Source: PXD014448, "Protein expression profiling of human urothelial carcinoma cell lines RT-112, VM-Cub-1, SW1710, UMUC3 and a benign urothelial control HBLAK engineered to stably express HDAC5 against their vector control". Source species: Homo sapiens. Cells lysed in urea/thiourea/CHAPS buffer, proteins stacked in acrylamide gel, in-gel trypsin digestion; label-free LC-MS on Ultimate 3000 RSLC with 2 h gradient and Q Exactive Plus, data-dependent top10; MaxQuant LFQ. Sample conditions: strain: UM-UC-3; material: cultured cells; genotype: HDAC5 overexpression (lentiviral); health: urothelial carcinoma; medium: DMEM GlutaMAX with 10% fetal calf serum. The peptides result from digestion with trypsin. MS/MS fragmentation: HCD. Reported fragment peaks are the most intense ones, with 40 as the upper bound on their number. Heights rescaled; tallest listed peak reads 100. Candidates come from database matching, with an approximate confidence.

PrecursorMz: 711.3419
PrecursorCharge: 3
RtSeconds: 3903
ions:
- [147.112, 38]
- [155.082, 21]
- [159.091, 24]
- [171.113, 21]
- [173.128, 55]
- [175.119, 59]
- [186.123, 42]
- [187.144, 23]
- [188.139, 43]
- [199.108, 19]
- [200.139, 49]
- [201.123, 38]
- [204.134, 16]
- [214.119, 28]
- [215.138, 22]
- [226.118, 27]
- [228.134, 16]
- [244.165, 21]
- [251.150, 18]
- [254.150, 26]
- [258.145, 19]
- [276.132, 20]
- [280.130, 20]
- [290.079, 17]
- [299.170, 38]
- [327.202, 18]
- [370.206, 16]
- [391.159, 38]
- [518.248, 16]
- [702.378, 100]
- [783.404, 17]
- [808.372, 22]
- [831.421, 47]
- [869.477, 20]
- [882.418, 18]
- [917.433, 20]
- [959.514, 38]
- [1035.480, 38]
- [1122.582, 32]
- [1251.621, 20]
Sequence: (+57.02)-LQAFGFC(+57.02)EYKEPESTLR
Certainty: probable, 90%
Modifications: carbamidomethylation on the N-terminus and carbamidomethylation on C7; Formula: C95H142N24O30S; Share of listed intensity explained: 40%; Bond coverage: 10 of 16; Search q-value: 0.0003; Measured neutral mass: 2131.004 Da; Order not shown by the fragments: G5-C7, P12-L16
Explained peaks: [(171.11, "b1"), (175.12, "y1"), (186.12, "y3-H2O(2+)"), (276.13, "AFG internal"), (299.17, "b2"), (370.21, "b3"), (702.38, "y6"), (808.37, "y13(2+)"), (831.42, "y7"), (917.43, "y15(2+)"), (959.51, "y8"), (1122.58, "y9"), (1251.62, "y10")]